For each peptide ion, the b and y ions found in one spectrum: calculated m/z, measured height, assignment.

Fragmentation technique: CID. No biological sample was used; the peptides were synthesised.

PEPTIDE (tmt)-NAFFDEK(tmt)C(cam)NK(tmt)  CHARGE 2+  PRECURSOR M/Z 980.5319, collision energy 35
344.21 : 15 <b1>
376.28 : 38 <y1>
415.25 : 26 <b2>
490.32 : 4 <y2>
562.32 : 15 <b3>
568.83 : 55 <y5²⁺>
626.34 : 4 <y6²⁺>
650.35 : 15 <y3>
655.86 : 15 <b7²⁺>
709.39 : 4 <b4>
735.88 : 9 <b8²⁺>
808.93 : 21 <y9²⁺>
824.41 : 100 <b5>
953.46 : 79 <b6>
1007.61 : 21 <y4>
1136.65 : 81 <y5>
1251.68 : 21 <y6>
1310.71 : 13 <b7>
1398.75 : 28 <y7>
1545.81 : 6 <y8>
1584.79 : 15 <b9>
1616.85 : 6 <y9>

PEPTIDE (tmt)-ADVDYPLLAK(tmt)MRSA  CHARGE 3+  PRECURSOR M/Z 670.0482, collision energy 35
301.21 : 2 <b1>
416.23 : 11 <b2>
446.77 : 2 <y6²⁺>
464.23 : 2 <y4>
503.31 : 3 <y7²⁺>
515.30 : 4 <b3>
559.85 : 2 <y8²⁺>
608.38 : 11 <y9²⁺>
630.33 : 57 <b4>
689.91 : 100 <y10²⁺>
747.42 : 3 <y11²⁺>
772.96 : 6 <b10²⁺>
793.39 : 13 <b5>
796.96 : 14 <y12²⁺>
821.49 : 3 <y5>
838.48 : 3 <b11²⁺>
854.47 : 5 <y13²⁺>
890.45 : 7 <b6>
892.52 : 6 <y6>
916.53 : 2 <b12²⁺>
1003.53 : 3 <b7>
1005.61 : 5 <y7>
1118.69 : 2 <y8>
1215.74 : 2 <y9>

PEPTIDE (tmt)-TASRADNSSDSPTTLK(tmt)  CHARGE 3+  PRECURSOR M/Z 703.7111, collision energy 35
323.20 : 1 <b4²⁺>
331.22 : 1 <b1>
376.28 : 8 <y1>
394.76 : 2 <y5²⁺>
416.23 : 26 <b6²⁺>
473.25 : 2 <b7²⁺>
489.36 : 5 <y2>
516.77 : 2 <b8²⁺>
560.28 : 2 <b9²⁺>
590.41 : 6 <y3>
617.80 : 100 <b10²⁺>
661.31 : 7 <b11²⁺>
691.46 : 4 <y4>
760.36 : 3 <b13²⁺>
788.51 : 9 <y5>
810.92 : 3 <y13²⁺>
831.45 : 2 <b6>
867.43 : 2 <b15²⁺>
875.54 : 30 <y6>
889.96 : 1 <y15²⁺>
990.57 : 1 <y7>
1077.60 : 1 <y8>
1234.59 : 2 <b10>
1278.67 : 4 <y10>
1321.62 : 1 <b11>